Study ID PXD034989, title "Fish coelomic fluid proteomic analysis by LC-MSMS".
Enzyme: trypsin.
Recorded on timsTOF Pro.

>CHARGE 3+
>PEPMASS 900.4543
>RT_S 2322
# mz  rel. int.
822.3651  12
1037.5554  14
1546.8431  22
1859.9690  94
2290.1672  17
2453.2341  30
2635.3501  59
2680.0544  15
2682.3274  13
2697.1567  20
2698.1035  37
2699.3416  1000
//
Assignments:
  822.3651 b7-H2O
  1037.5554 y18++
  1546.8431 y13
  1859.9690 y16
  2290.1672 y20
  2453.2341 y21
  2699.3416 precursor
Matches:
* VM(+15.99)YSETIPTDKPIEARPDSHIQR (tentative)